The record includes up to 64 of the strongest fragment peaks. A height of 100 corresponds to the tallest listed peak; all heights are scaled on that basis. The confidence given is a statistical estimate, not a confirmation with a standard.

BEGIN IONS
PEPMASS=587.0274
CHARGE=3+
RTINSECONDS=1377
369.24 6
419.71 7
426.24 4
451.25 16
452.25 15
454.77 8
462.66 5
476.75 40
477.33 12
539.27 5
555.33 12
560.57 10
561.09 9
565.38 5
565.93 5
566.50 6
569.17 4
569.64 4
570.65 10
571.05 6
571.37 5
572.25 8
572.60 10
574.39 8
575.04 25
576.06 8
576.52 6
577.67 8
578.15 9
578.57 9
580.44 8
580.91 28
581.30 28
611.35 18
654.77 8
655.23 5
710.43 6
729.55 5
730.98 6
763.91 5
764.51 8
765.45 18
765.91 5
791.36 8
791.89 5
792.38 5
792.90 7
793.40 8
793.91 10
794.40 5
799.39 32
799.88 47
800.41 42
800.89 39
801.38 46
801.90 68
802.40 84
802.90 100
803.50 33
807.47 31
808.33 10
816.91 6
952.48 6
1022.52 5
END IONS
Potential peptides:
- [TMTpro]-K[TMTpro]GGTPVC[Carbamidomethyl]K[TMTpro] [very high, 99%]
Modifications: a TMTpro tag on the N-terminus, a TMTpro tag on K1, carbamidomethylation on C7 and a TMTpro tag on K8
Theoretical neutral mass: 1758.0644 Da
Precursor error: -2.3 ppm
Explained intensity: 19%
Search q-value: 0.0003
Source protein: Cell division cycle-associated protein 2 (CDCA2, Q69YH5)
Position in protein: 416-423
Observed mass: 1758.060 Da
Order taken from the database: none
Interpreted peaks:
mz,ion
451.25,y1
454.77,y5²⁺
476.75,b4²⁺
575.04,b6²⁺
581.30,precursor-H2O³⁺
611.35,y2
710.43,y3
807.47,y4
808.33,y4 iso1
952.48,b4
1022.52,y7

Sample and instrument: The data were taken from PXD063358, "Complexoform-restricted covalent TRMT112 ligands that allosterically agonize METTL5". Material from Homo sapiens was analysed. Conditions of this sample: strain: Ramos; material: cells; extract: streptavidin enrichment of probe-labelled proteins (protein-directed ABPP); method: TMT multiplex, MS3, Orbitrap; multiplexed conditions: DMSO or competitors FWG-1A, FWG-1B, FWG-2A, FWG-2B (50 µM, 3 h) followed by alkyne probes FWG-3A, FWG-3B, FWG-4A, FWG-4B (10 µM, 1 h); fraction: 09. Protein digestion was performed with trypsin. Fragmented using CID. Fragment masses are of low resolution, good to about 0.5 m/z.